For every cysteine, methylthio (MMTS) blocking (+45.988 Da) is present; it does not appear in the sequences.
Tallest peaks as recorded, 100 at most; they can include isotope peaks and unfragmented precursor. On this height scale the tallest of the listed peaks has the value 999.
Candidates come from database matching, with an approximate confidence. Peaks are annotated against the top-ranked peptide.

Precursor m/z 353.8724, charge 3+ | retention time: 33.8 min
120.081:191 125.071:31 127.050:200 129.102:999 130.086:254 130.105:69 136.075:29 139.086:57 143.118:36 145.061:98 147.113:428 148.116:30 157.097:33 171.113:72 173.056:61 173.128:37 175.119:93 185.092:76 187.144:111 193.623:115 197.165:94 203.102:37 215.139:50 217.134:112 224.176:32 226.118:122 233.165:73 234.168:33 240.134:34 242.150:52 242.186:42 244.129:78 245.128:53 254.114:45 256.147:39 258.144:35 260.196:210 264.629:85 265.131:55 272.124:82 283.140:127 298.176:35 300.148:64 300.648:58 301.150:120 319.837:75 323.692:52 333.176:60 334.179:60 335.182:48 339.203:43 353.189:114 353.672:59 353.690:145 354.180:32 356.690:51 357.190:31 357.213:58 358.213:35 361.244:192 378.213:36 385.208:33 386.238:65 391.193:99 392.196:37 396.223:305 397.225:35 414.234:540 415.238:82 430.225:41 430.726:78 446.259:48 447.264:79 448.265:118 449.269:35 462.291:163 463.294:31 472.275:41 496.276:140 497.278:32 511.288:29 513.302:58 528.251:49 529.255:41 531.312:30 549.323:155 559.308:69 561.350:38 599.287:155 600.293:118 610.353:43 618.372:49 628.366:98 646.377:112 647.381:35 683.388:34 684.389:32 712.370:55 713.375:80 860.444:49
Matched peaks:
* 147.113 = y1
* 260.196 = y2
* 361.244 = y3
* 462.291 = y4
* 549.323 = y5
* 646.377 = y6
* 323.692 = y6++
* 173.056 = b2
* 301.150 = b3
* 414.234 = b4
* 511.288 = b5
* 256.147 = b5++
* 129.102 = y1-H2O
* 130.086 = y1-NH3
* 242.186 = y2-H2O
* 531.312 = y5-H2O
* 628.366 = y6-H2O
* 283.140 = b3-H2O
* 396.223 = b4-H2O
* 145.061 = a2
* 386.238 = a4
* 298.176 = internal-LPS
* 357.213 = internal-DKL
* 130.105 = y1-H2O iso1
* 148.116 = y1 iso1
* 397.225 = b4-H2O iso1
* 415.238 = b4 iso1
* 463.294 = y4 iso1
* 647.381 = y6 iso1
Sequences that fit:
1) GDKLPSTTLK - 99%
PTMs: none | Molecular formula: C46H82N12O16 | Matched intensity: 49% | Bonds covered: 8 of 9 | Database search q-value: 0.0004 | Organism: Marchantia polymorpha | Observed mass: 1058.595 Da | Residues whose order the peaks leave open: G1-D2

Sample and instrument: organism=Marchantia polymorpha. The protease here was trypsin. Mass spectrometer Orbitrap Exploris 480, fragmentation HCD.